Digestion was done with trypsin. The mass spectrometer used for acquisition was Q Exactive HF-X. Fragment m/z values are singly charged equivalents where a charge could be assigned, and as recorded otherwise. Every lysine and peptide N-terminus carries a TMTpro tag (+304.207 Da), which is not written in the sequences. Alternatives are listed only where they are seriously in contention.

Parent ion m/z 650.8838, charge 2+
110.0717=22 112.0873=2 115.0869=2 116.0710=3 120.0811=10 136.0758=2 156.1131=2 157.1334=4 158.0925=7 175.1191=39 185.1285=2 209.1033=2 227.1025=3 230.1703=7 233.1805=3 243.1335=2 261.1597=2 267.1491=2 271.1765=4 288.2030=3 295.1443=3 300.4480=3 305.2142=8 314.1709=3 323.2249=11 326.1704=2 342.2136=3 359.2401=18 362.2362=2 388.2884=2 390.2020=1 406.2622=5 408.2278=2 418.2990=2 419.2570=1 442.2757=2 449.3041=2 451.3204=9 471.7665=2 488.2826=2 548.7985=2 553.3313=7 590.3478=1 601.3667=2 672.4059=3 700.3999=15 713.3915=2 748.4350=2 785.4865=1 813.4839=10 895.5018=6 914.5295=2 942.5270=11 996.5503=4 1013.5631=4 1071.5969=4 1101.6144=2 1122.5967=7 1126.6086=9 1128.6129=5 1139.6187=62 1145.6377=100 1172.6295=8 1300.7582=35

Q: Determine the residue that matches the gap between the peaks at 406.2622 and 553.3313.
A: Between the peaks lies a gap of 147.0691, matching phenylalanine (F), for which the residue mass is 147.0684.

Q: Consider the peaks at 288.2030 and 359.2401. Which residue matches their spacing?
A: Delta = 71.0371; match: alanine (A) (residue mass 71.0371).

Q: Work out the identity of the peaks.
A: {"y1 +R": 175.1191, "y2 +L": 288.2030, "y3 +A": 359.2401, "y4 +E": 488.2826, "y5 +L": 601.3667, "y6 +F": 748.4350, "y7 +F": 895.5018, "b1 +T": 406.2622, "b2 +F": 553.3313, "b3 +F": 700.3999, "b4 +L": 813.4839, "b5 +E": 942.5270, "b6 +A": 1013.5631, "y1-17": 158.0925, "y2-17": 271.1765, "y3-17": 342.2136, "a3": 672.4059, "a4": 785.4865, "a5": 914.5295, "prec": 1300.7582, "internal LEA": 314.1709, "internal FLE": 390.2020, "internal FFL": 408.2278, "immonium R-17": 112.0873, "immonium F": 120.0811, "tag ion": 305.2142}

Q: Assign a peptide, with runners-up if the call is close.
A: TFFLEALR (very strong, 99%)

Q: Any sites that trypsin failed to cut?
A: No missed sites.

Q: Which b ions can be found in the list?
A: b1, b2, b3, b4, b5 and b6.